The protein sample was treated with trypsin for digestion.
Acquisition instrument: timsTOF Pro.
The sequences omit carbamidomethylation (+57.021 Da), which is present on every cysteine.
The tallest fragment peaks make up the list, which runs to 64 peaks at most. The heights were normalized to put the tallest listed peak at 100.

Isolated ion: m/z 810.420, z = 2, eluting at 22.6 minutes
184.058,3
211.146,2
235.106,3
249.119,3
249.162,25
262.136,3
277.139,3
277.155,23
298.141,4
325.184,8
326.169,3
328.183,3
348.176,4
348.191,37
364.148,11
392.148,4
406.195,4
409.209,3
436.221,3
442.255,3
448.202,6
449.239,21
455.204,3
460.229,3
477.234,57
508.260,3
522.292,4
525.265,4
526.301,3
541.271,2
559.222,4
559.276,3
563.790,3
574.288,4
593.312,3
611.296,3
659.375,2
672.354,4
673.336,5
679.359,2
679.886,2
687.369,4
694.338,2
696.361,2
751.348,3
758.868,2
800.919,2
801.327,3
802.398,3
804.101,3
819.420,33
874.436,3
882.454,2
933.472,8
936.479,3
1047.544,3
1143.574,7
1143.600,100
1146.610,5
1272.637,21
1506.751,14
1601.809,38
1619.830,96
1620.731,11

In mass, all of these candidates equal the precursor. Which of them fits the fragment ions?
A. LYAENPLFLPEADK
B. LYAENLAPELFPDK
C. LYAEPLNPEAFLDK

Final answer: C, LYAEPLNPEAFLDK.

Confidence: 98%
Peak identities:
y2: 262.136
y4: 522.292
y7: 819.420
y8: 933.472
y10: 1143.600
y11: 1272.637
y12^2: 672.354
y13: 1506.751
b2: 277.155
b3: 348.191
b4: 477.234
b5: 574.288
b6: 687.369
y7-NH3: 802.398
y10-NH3^2: 563.790
a2: 249.162
a4: 449.239
a6: 659.375
parent: 1619.830
internal-PL: 211.146
internal-YA: 235.106
internal-AEP: 298.141
internal-PLN: 325.184
internal-YAE: 364.148